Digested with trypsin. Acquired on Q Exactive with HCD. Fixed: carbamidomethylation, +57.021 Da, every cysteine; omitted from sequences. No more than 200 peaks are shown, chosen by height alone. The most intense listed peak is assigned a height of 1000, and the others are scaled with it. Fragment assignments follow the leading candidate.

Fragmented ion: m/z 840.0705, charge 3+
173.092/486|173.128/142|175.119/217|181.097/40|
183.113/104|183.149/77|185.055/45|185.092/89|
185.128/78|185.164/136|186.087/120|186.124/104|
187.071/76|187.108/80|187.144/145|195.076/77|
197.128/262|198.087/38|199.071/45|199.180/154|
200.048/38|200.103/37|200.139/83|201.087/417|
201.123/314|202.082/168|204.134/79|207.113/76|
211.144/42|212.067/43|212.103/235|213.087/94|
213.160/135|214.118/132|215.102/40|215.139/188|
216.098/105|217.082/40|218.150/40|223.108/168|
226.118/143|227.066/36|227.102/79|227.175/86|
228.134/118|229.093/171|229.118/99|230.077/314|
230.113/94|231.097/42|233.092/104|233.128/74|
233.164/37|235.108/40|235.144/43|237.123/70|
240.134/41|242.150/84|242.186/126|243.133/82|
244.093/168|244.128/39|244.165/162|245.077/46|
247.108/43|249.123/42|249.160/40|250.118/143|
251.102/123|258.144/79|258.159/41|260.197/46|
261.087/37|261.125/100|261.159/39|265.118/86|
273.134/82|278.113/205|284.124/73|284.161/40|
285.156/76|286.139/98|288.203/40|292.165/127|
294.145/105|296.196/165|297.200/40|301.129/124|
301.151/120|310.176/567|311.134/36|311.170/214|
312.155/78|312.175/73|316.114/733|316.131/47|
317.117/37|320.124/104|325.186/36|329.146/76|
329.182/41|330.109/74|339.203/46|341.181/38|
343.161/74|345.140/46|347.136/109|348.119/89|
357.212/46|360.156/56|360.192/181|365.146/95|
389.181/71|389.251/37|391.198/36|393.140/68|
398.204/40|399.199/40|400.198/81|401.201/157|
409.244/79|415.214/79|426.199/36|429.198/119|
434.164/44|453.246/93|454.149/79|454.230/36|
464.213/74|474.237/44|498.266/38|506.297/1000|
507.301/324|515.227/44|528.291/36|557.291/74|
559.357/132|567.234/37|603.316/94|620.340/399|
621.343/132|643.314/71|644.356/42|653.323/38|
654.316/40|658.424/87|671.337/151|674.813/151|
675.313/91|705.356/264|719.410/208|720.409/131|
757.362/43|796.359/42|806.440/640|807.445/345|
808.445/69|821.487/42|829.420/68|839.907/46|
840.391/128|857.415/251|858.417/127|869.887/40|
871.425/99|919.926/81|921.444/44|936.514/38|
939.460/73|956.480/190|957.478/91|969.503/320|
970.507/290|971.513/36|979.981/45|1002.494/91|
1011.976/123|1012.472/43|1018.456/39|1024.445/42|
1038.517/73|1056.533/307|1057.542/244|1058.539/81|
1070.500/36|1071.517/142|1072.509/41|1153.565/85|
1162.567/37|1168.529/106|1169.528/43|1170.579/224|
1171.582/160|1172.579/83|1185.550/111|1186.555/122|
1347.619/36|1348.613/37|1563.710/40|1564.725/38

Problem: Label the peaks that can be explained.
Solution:
y2 +YK 310.18
y3 +V 409.24
y4 +P 506.30
y5 +N 620.34
y6 +V 719.41
y7 +S 806.44
y8 +Y 969.50
y9 +S 1056.53
y10 +N 1170.58
b2 +AE 201.09
b3 +D 316.11
b4 +L 429.20
b5 +K 557.29
b6 +N 671.34
b7 +W 857.42
b8 +V 956.48
b9 +D 1071.52
b10 +N 1185.55
b11 +Y 1348.61
b11(2+) 674.81
b20(2+) 1186.56
y2-H2O 292.17
y5-NH3 603.32
y9-H2O 1038.52
b6-H2O 653.32
b8-NH3 939.46
b10-NH3 1168.53
a2 173.09
a4 401.20
a7 829.42
int(VN-CO) 186.12
int(SV) 187.11
int(PV) 197.13
int(DL-CO) 201.12
int(NS) 202.08
int(NP) 212.10
int(VN) 214.12
int(VD) 215.10
int(ED-CO) 217.08
int(SY-CO) 223.11
int(ED-H2O) 227.07
int(DL) 229.12
int(DN) 230.08
int(SY-H2O) 233.09
int(LK) 242.19
int(ED) 245.08
int(NY-CO) 250.12
int(SY) 251.10
int(NW-CO) 273.13
int(NY) 278.11
int(NW) 301.13
int(SVN) 301.15
int(VNP) 311.17
int(VDN) 329.15
int(YNS-H2O) 347.14
int(DLK) 357.21
int(PVY) 360.19
int(YNS) 365.15
int(DNY) 393.14
int(SVNP) 398.20
int(NWV) 400.20
int(YSVN) 464.21
int(NPVY) 474.24
int(NWVD) 515.23
int(KNWV) 528.29
int(VNP)+i 312.18
b3+i 317.12
y4+i 507.30
y5+i 621.34
b11(2+)+i 675.31
y6+i 720.41
y7+i 807.45
y7+2i 808.45
b7+i 858.42
b8+i 957.48
y8+i 970.51
y8+2i 971.51
y9+i 1057.54
y9+2i 1058.54
b10-NH3+i 1169.53
y10+i 1171.58
y10+2i 1172.58

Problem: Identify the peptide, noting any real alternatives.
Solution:
1. AEDLKNWVDNYNSYSVNPVYK (99%)

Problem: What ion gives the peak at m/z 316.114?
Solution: m/z 316.114 is assigned as b3, that is, the first 3 residues (AED), charge 1+.